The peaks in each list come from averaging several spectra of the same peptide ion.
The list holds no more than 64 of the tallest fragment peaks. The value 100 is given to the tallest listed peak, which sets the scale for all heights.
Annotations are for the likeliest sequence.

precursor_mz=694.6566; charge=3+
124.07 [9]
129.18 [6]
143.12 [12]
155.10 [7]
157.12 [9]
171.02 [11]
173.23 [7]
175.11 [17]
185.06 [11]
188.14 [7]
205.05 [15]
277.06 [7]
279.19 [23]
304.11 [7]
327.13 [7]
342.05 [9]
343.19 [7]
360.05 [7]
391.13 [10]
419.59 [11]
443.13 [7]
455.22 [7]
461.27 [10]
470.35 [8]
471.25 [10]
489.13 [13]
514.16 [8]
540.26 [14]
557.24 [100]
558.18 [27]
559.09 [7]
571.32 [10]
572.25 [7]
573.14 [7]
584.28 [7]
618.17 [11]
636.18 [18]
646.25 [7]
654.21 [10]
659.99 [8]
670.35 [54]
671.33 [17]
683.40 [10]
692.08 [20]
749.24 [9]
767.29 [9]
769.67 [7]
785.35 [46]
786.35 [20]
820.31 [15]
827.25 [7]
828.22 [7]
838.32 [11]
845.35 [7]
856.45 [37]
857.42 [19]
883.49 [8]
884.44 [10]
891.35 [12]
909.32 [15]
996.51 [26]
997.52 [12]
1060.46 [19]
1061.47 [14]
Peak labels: 175.11: y1; 304.11: y2; 557.24: y5; 279.19: y5++; 670.35: y6; 785.35: y7; 856.45: y8; 1060.46: y10; 654.21: b5; 767.29: b6; 838.32: b7; 909.32: b8; 157.12: y1-H2O; 443.13: y4-NH3; 360.05: b3-H2O; 489.13: b4-H2O; 636.18: b5-H2O; 749.24: b6-H2O; 820.31: b7-H2O; 891.35: b8-H2O; 540.26: b10++ or y5-NH3; 558.18: y5 iso1; 671.33: y6 iso1; 786.35: y7 iso1; 857.42: y8 iso1
Candidate: ETM[Oxidation]EM[Oxidation]LAALGM[Oxidation]ADLPGVER
Match confidence: high, 99%
Modifications: oxidation on M3, oxidation on M5 and oxidation on M11; Chemical formula: C85H144N22O32S3; Share of listed intensity explained: 59%; Backbone bonds with an ion: 11 of 18; Residues whose order the peaks leave open: E1-M5, G10-M11, P15-V17

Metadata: The sample material stems from Zea mays. For these spectra the fragmentation method was HCD. Expect fragment mass errors of up to 0.5 m/z.